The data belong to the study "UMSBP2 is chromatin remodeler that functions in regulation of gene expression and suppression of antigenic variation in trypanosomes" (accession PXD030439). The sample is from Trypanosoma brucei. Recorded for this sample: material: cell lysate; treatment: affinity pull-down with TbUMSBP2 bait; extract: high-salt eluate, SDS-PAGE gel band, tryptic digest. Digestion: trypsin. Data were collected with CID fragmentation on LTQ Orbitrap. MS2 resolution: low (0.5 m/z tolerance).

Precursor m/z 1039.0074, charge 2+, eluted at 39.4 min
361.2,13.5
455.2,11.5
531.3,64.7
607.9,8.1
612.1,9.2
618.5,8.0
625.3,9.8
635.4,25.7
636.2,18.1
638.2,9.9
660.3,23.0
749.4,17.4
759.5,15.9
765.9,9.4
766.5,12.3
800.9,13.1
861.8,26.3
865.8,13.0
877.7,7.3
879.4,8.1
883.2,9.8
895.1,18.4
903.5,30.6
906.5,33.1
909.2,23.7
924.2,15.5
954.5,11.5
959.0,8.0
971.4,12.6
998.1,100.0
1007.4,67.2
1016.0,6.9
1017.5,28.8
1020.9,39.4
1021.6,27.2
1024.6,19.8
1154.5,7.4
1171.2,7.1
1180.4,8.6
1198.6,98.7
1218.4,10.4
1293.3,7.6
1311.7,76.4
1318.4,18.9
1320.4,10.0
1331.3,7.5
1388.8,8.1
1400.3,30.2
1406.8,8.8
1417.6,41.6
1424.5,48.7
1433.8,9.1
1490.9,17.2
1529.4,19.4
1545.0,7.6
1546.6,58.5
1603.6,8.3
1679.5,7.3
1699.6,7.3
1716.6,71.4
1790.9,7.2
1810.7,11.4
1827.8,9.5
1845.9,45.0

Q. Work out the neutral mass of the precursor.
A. The expression (m/z − 1.00728) × 2 evaluates to 2076.000 Da.

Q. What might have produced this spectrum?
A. QIM(ox)TYLLYEM(ox)VEGLEGR (confidence 99%)

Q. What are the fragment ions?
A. y10 = 1198.6, y11 = 1311.7, b14 = 1716.6, y5 = 531.3, b12 = 1546.6, y12 = 1424.5, b15 = 1845.9, b11 = 1417.6, y8 = 906.5, y9-H2O = 1017.5, b5-H2O = 635.4, y6 = 660.3, b8-H2O = 1024.6, b10 = 1318.4, b6-NH3 = 749.4, y7 = 759.5, y3 or a3 = 361.2, b6 = 766.5, a5 = 625.3, b15-H2O = 1827.8, y10-H2O = 1180.4, b13 = 1603.6, b7 = 879.4, b9-NH3 = 1154.5, b14-NH3 = 1699.6

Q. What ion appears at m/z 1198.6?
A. m/z 1198.6 is y10: the last 10 residues (YEMVEGLEGR), charge 1+.

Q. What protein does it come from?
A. Phosphotransferase (Tb10.70.5800, Q38C41), residues 47 to 63 (shared; other genes: 1).

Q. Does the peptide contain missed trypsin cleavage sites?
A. Zero.

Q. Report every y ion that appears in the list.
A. y5, y6, y7, y8, y10, y11 and y12.